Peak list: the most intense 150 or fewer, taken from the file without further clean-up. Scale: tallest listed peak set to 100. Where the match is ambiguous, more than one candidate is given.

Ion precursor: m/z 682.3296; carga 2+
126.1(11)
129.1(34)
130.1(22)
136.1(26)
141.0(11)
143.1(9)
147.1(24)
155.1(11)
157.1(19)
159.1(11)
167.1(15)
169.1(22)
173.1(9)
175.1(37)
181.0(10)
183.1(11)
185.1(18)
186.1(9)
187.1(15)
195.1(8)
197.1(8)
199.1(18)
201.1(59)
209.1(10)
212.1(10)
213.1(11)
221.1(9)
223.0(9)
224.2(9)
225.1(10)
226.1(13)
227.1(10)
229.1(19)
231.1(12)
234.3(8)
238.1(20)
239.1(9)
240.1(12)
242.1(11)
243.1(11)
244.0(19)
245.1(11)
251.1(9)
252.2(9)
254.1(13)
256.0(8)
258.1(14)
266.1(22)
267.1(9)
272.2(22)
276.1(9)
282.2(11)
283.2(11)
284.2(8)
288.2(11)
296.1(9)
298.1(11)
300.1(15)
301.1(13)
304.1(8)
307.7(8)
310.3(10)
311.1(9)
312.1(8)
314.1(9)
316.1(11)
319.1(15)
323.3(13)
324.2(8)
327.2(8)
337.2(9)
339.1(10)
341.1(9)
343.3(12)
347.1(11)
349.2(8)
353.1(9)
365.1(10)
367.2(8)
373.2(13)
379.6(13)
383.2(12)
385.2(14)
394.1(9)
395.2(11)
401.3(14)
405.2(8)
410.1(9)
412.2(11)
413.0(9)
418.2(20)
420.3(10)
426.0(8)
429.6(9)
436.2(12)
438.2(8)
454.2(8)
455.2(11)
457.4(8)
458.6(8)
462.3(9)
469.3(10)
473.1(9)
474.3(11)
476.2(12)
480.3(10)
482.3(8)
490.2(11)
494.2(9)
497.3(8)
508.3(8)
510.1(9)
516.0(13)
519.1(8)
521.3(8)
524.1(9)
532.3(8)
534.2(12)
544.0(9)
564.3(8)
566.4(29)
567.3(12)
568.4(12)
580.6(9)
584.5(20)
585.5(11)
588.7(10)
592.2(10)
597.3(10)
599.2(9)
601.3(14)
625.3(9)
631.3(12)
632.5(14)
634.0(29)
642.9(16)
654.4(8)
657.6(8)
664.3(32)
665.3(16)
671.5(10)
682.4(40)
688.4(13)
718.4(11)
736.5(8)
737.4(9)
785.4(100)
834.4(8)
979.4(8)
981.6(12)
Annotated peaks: -
Top candidate: none found

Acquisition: The sample was sourced from Mus musculus. Data acquired on Orbitrap Fusion Lumos. Fragment tolerance: 0.5 m/z.